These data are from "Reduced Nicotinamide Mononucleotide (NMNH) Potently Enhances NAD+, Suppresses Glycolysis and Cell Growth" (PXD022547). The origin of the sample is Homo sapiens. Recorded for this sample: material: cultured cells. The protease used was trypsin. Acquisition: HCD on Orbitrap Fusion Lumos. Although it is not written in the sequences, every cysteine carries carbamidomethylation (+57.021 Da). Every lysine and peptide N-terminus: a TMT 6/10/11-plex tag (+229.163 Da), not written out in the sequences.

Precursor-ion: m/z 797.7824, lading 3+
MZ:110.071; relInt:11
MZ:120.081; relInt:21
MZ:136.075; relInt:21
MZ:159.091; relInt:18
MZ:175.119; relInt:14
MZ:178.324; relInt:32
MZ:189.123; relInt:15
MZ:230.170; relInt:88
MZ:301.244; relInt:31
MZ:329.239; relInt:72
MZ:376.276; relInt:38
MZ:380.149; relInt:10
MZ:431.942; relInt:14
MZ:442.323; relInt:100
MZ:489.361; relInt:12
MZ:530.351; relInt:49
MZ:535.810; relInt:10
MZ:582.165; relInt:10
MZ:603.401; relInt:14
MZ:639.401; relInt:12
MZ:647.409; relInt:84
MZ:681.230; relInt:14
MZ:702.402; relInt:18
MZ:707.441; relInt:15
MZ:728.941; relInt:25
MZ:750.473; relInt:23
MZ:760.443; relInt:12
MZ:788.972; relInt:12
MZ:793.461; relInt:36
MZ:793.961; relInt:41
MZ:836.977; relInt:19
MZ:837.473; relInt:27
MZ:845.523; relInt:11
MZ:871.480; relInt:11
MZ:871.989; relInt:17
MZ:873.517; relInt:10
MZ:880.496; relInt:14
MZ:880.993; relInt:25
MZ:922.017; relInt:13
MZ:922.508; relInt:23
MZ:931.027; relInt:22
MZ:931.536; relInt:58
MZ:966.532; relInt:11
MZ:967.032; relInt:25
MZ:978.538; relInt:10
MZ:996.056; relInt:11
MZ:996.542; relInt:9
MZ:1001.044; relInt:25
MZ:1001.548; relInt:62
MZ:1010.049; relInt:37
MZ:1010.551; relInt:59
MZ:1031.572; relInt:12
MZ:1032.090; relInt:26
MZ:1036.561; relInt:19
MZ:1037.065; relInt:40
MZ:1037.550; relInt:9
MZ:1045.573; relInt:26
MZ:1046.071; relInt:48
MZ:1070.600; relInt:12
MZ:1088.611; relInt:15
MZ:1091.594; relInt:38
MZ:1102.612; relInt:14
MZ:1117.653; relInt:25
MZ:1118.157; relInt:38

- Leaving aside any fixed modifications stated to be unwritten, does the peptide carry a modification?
  No.

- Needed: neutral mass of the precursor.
  With 1.00728 as the proton mass, (m/z − 1.00728) × 3 = 2390.325 Da.

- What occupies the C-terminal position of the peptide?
  A = alanine.

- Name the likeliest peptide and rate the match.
  VLPPNWKYESSTASALVA, probability 99%

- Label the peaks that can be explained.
  189.123 = y2; 329.239 = b1; 442.323 = b2; 750.473 = b5; 647.409 = b7++; 728.941 = b8++; 793.461 = b9++; 836.977 = b10++; 880.496 = b11++; 931.027 = b12++; 966.532 = b13++; 1010.049 = b14++; 1045.573 = b15++; 871.480 = b11-H2O++; 871.989 = b11-NH3++; 922.017 = b12-H2O++; 922.508 = b12-NH3++; 1001.044 = b14-H2O++; 1001.548 = b14-NH3++; 1036.561 = b15-H2O++; 1037.065 = b15-NH3++; 301.244 = a1; 136.075 = Imm-Y; 159.091 = Imm-W; 230.170 = tag ion; 793.961 = b9++ isotope; 837.473 = b10++ isotope; 880.993 = b11++ isotope; 967.032 = b13++ isotope; 1010.551 = b14++ isotope; 1046.071 = b15++ isotope